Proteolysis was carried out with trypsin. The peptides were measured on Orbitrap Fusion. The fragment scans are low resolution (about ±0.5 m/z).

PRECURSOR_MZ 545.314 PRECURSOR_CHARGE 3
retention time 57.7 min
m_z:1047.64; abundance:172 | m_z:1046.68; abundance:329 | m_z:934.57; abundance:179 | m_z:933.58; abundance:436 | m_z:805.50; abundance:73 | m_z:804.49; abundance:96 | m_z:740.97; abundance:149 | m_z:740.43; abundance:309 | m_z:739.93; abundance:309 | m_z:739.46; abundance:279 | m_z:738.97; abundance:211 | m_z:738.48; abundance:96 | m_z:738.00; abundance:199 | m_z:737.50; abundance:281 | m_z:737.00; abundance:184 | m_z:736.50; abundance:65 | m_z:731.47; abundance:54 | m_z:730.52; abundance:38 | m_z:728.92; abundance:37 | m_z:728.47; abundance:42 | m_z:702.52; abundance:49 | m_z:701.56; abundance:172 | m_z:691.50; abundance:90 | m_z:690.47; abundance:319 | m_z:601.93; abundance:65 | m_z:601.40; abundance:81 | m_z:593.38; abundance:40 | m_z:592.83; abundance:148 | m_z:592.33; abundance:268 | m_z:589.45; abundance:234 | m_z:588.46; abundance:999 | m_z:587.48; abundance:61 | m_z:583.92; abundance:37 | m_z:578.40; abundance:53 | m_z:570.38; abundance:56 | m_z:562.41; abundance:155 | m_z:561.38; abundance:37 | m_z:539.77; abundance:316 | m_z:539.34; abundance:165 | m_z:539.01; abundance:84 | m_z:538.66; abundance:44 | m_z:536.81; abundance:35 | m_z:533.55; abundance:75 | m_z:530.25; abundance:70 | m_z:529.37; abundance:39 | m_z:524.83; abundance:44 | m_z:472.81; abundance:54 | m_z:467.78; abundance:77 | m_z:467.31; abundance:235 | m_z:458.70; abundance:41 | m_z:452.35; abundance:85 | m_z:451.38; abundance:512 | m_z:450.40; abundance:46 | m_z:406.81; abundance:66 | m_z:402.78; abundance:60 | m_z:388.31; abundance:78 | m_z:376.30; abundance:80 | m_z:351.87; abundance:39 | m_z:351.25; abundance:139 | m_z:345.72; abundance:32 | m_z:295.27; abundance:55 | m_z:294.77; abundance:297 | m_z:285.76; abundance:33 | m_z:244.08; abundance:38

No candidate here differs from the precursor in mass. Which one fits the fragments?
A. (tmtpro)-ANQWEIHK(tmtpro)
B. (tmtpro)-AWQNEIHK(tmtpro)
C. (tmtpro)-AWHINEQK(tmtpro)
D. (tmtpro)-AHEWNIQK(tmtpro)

(tmtpro)-AWQNEIHK(tmtpro), option B. Ion matches (b and y): 10 for A, 14 for B, 7 for C and 4 for D.

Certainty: 99%
Peak labels: y2++ = 294.77, y3++ = 351.25, b1 = 376.30, b4++ = 402.78, y1 = 451.38, y1 isotope = 452.35, b5++ = 467.31, y5++ = 472.81, y6++ = 536.81, parent-H2O+++ = 539.77, b2 = 562.41, y2 = 588.46, y2 isotope = 589.45, b7++ = 592.33, b3 = 690.47, b3 isotope = 691.50, y3 = 701.56, y3 isotope = 702.52, b4 = 804.49, b5 = 933.58, b5 isotope = 934.57, b6 = 1046.68, b6 isotope = 1047.64